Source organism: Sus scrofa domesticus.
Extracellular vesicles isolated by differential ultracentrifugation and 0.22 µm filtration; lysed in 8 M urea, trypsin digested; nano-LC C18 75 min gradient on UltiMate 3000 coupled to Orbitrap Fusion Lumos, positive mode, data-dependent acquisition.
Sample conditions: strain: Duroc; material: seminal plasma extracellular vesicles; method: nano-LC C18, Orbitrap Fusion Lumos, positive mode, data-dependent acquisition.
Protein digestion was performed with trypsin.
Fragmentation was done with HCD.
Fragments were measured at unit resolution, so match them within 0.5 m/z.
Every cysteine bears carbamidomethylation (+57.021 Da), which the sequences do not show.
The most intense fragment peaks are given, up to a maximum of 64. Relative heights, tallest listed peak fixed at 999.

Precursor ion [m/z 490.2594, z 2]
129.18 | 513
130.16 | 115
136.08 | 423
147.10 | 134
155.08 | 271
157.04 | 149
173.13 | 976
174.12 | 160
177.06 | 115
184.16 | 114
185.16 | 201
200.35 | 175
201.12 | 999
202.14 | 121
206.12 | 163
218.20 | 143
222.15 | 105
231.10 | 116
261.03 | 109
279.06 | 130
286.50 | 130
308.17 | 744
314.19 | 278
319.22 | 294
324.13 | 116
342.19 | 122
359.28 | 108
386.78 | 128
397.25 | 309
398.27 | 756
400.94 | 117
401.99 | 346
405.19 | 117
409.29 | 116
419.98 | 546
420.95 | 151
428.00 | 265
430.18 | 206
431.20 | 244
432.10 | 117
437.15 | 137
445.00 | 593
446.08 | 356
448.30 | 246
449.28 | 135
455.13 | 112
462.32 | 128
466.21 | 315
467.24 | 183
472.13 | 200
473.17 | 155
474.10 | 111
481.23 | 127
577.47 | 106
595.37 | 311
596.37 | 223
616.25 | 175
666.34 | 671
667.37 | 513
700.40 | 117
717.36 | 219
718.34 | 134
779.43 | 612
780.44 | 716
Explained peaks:
- y1 +K, 147.10
- y2 +A, 218.20
- y3 +T, 319.22
- y4 +F, 466.21
- y5 +E, 595.37
- y6 +A, 666.34
- y7 +L, 779.43
- b2 +AE, 201.12
- b3 +L, 314.19
- y1-H2O, 129.18
- y4-H2O, 448.30
- a2, 173.13
- parent-H2O++, 481.23
Sequences that fit:
1. AELAEFTAK (99%)
Modified residues: none | Chemical formula: C44H70N10O15 | Error: +2.1 ppm | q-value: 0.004 | Measured neutral mass: 978.504 Da | Specificity: one end was not made by the enzyme | Order not shown by the fragments: A1-E2